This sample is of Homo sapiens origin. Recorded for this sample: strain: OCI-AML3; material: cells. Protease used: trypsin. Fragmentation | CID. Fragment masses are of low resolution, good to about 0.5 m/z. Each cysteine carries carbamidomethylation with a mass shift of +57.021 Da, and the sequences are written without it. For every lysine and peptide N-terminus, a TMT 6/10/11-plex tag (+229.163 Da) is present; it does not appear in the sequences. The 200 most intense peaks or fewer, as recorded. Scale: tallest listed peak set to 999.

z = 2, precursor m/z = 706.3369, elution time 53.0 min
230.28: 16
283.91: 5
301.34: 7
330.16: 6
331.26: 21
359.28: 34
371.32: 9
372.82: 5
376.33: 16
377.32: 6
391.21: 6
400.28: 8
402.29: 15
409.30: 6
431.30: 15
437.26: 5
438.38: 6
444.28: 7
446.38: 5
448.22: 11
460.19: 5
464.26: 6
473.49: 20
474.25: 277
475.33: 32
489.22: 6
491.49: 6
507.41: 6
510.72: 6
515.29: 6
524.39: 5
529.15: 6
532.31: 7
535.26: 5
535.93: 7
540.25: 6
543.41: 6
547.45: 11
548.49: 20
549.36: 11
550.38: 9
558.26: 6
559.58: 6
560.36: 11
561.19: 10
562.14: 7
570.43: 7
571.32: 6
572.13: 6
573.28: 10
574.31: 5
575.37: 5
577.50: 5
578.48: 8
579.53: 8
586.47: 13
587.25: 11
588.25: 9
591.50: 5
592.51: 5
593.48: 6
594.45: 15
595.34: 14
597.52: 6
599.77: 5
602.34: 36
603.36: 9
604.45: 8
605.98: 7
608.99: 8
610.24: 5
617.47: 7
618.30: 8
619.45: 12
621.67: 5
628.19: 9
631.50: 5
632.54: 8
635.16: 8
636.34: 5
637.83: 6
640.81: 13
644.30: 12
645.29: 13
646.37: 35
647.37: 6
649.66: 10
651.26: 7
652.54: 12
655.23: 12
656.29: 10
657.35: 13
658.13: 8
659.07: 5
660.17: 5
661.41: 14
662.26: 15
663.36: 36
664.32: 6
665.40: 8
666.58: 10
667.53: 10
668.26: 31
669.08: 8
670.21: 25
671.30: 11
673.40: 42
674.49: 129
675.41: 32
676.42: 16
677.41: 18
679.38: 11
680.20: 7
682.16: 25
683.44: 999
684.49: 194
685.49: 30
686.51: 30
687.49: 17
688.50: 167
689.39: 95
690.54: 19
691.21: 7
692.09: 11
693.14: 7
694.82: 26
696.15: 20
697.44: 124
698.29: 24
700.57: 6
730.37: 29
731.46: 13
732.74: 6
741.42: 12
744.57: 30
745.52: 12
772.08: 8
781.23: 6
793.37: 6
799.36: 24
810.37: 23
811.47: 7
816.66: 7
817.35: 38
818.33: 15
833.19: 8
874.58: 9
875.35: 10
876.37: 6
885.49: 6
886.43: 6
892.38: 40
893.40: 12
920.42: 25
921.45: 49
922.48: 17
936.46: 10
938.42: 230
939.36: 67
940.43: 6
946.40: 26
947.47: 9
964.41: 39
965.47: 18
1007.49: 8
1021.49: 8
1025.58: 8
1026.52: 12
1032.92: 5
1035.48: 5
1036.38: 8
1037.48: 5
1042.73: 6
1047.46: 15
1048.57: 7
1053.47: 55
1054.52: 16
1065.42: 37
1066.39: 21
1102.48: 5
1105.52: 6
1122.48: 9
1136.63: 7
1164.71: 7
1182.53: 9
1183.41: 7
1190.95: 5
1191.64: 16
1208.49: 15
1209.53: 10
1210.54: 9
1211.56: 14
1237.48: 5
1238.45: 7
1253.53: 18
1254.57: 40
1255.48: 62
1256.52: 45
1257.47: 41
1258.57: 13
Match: EDQQSFTGS[Formyl]R
Probability correct: 80%
Alternative assignments: other 20%
Observed mass: 1410.659 Da
Identified fragments:
a1	331.26
b1	359.28
b2	474.25
b2 13C	475.33
b3	602.34
b3 13C	603.36
parent-H2O^2	697.44
b4	730.37
b4 13C	731.46
b5-H2O	799.36
y7	810.37
y7 13C	811.47
b5	817.35
b5 13C	818.33
y8-H2O	920.42
y8-NH3	921.45
y8-NH3 13C	922.48
y8	938.42
y8 13C	939.36
b6-H2O	946.40
b6	964.41
b6 13C	965.47
y9	1053.47
y9 13C	1054.52
b7	1065.42
b7 13C	1066.39